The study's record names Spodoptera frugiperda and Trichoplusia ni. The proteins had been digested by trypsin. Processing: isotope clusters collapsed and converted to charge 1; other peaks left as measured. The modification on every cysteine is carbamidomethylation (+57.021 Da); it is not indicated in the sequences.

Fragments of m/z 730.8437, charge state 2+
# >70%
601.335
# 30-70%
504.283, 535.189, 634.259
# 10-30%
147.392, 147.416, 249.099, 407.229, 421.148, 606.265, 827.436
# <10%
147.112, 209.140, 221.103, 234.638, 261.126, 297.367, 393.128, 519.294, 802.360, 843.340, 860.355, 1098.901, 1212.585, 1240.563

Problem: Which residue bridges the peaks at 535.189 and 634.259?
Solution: The interval measures 99.070 and matches valine (V), residue mass 99.068.

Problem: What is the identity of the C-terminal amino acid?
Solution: K, lysine.

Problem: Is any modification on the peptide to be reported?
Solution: Yes. To be listed: cyclisation to pyroglutamate on the N-terminus.

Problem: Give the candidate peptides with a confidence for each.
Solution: [-17.0265]-QHGDNVPEPPPYK (0.99)

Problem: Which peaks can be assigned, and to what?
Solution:
- 147.112: y1
- 221.103: a2
- 249.099: b2
- 261.126: internal-PY
- 407.229: y3
- 421.148: b4
- 504.283: y4
- 535.189: b5
- 601.335: y5
- 606.265: a6
- 634.259: b6
- 827.436: y7
- 860.355: b8
- 1212.585: y11

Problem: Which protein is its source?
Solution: Protein mahjong (LOC118278579, A0A9R0E6Q5, Spodoptera frugiperda), residues 534 to 546; the same sequence is also encoded elsewhere (other genes: 2).

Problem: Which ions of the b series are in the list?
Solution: b2, b4, b5, b6 and b8.